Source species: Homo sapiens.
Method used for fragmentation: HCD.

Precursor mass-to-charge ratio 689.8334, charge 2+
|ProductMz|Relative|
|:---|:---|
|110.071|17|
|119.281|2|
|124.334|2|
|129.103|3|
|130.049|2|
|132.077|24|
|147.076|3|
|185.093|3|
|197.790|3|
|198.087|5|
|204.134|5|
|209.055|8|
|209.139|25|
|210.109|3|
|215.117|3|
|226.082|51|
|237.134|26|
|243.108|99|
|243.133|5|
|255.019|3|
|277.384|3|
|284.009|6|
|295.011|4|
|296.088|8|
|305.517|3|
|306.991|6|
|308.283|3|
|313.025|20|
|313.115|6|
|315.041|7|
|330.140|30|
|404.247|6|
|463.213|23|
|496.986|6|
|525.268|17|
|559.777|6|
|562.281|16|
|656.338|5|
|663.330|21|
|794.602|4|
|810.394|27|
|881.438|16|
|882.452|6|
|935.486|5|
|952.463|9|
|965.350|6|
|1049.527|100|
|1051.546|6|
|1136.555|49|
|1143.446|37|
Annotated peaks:
m/z 204.134: y2
m/z 463.213: y5
m/z 562.281: y6
m/z 663.330: y7
m/z 810.394: y8
m/z 881.438: y9
m/z 952.463: y10
m/z 1049.527: y11
m/z 525.268: y11++
m/z 1136.555: y12
m/z 243.108: b2
m/z 330.140: b3
m/z 129.103: y1-H2O
m/z 559.777: y12-H2O++
m/z 226.082: b2-NH3
m/z 313.115: b3-NH3
m/z 215.117: a2
m/z 185.093: SP internal
Peptide candidates: {"NQSPAAFTVGSN(deam)GK": "99%"}
Modifications: deamidation on N12 | Elemental formula: C58H91N17O22 | Calculated mass: 1377.6525 Da | Mass error: -0.2 ppm | Intensity explained: 64% | Backbone bonds with an ion: 9 of 13 | Order taken from the database: N1-Q2, G10-N12, G13-K14